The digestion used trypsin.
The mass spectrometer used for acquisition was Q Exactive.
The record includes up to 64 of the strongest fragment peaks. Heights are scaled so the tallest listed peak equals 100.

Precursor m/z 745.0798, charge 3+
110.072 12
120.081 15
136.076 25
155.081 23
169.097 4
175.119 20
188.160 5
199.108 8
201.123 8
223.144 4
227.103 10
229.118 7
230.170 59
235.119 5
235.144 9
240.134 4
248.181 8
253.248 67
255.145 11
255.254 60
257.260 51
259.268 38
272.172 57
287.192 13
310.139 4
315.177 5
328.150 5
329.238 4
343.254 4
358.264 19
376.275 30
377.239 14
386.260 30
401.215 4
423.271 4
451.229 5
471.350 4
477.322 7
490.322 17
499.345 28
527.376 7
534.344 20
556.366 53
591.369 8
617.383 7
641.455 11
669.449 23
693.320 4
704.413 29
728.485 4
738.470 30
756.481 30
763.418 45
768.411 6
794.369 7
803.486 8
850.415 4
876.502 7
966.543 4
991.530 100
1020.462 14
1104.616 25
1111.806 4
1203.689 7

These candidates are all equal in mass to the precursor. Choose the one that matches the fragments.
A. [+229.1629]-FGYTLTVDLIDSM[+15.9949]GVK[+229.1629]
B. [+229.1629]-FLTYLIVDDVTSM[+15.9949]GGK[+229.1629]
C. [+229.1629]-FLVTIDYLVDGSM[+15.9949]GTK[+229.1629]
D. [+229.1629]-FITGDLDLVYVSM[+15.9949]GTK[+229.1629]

D, peptide [+229.1629]-FITGDLDLVYVSM[+15.9949]GTK[+229.1629]. Per candidate, the matched b and y ions number 2 for A, 4 for B, 6 for C and 12 for D.

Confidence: almost certain
Fragment assignments: y1+ +K[+229.1629] (376.275), y2+ +T (477.322), y3+ +G (534.344), y5+ +SM[+15.9949] (768.411), b1+ +[+229.1629]-F (377.239), b2+ +I (490.322), b3+ +T (591.369), b5+ +GD (763.418), b6+ +L (876.502), b7+ +D (991.530), b8+ +L (1104.616), b9+ +V (1203.689), y1-H2O+ (358.264), y4-CH4SO+ (617.383), y5-CH4SO+ (704.413), y6-CH4SO+ (803.486), y7-CH4SO+ (966.543), F immonium (120.081), Y immonium (136.076), intact tag (230.170)